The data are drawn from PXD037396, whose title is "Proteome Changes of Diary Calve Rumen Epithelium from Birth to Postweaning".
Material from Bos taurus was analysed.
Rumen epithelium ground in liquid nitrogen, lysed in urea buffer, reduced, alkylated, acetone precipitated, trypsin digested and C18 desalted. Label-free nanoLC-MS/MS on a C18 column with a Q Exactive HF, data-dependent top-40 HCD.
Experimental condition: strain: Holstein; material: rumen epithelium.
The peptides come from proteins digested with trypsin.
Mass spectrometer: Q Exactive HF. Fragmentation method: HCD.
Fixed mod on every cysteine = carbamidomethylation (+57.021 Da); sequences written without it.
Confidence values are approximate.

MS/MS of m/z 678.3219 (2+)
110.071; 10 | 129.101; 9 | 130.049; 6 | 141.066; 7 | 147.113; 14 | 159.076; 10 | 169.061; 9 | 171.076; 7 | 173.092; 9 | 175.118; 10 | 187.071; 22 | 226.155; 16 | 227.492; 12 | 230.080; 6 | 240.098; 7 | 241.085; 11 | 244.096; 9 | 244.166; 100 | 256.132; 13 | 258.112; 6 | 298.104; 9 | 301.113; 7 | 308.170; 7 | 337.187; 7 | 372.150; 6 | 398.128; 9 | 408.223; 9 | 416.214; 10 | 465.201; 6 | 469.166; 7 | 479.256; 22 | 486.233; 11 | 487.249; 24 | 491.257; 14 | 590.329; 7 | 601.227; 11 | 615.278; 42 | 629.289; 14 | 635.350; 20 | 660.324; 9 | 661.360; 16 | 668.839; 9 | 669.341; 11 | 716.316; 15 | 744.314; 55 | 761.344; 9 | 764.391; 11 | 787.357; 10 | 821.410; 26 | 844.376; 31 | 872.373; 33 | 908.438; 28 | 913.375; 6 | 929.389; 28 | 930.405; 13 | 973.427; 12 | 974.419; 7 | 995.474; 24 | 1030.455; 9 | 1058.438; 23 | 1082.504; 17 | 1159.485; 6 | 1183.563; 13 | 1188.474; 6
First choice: ATTSSSGSSVSTAGR, 0.99
Mods: none; Molecular formula: C51H90N18O25; Calculated mass: 1354.6325 Da; Cleavages seen: 9 of 14; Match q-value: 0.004; Protein: Lamin-B2 (LMNB2, F1MJI7); Taxon: Bos taurus; Observed mass: 1354.629 Da; Order not shown by the fragments: A1-T2, S11-G14
Assigned peaks: b2 at 173.09, y1 at 175.12, b3-H2O at 256.13, y5 at 491.26, y6 at 590.33, y7-NH3 at 660.32, y8 at 764.39, y9 at 821.41, y10 at 908.44, y11 at 995.47, y12 at 1082.50, y13 at 1183.56